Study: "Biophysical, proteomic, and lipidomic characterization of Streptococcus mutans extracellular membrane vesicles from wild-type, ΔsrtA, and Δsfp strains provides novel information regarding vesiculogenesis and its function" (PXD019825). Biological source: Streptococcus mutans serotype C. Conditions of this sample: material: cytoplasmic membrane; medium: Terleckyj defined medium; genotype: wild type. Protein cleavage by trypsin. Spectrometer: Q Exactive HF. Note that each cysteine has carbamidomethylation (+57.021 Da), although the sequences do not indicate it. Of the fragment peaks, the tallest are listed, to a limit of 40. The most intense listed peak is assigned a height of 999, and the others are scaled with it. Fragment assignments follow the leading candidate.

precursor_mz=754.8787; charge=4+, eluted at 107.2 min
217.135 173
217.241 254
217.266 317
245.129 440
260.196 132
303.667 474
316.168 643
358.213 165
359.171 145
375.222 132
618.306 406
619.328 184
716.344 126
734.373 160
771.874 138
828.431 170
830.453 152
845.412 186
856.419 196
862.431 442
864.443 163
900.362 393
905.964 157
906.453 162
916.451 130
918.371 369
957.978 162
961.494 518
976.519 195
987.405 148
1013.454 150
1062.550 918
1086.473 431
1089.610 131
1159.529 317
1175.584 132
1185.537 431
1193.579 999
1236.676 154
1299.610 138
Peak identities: 1086.47: y10, 1185.54: y11, 987.41: y9, 771.87: y14++
Ranking:
1. LIQQYENMNLINPFIVVDTNHDNSGK: 0.60
2. something unlisted: 0.40